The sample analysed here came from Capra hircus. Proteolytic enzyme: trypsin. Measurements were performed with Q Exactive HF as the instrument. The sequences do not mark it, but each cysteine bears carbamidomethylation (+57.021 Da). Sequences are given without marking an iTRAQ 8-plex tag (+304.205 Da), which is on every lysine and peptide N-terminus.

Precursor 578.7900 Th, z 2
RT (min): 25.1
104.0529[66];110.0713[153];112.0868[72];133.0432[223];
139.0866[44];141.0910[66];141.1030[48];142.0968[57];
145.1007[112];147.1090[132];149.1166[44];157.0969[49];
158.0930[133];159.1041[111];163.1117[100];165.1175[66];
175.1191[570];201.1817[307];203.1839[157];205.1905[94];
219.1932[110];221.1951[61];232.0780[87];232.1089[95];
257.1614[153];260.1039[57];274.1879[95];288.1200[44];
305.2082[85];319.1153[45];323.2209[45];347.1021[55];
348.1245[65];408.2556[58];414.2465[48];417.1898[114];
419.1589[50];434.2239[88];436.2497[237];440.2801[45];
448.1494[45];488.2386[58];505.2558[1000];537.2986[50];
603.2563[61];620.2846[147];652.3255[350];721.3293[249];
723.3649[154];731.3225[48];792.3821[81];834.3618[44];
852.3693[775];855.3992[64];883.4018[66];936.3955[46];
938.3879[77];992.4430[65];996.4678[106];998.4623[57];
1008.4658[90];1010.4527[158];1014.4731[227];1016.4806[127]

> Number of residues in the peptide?
Number of residues: 7.

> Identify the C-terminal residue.
It is arginine (R).

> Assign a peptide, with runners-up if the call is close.
MTDACVR, 99%

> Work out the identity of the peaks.
104.0529 -> M immonium, 112.0868 -> R-NH3 immonium, 133.0432 -> C(cam) immonium, 158.0930 -> y1-NH3, 175.1191 -> y1, 257.1614 -> y2-NH3, 274.1879 -> y2, 288.1200 -> int TDA, 347.1021 -> int DAC, 408.2556 -> a1, 417.1898 -> y3-NH3, 434.2239 -> y3, 436.2497 -> b1, 448.1494 -> int TDAC, 505.2558 -> y4, 537.2986 -> b2, 603.2563 -> y5-NH3, 620.2846 -> y5, 652.3255 -> b3, 721.3293 -> y6, 723.3649 -> b4, 855.3992 -> a5, 883.4018 -> b5

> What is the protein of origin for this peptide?
Nuclear factor NF-kappa-B p105 subunit (NFKB1, A0A452DXI6), residues 160 to 166 (shared; other genes: 1).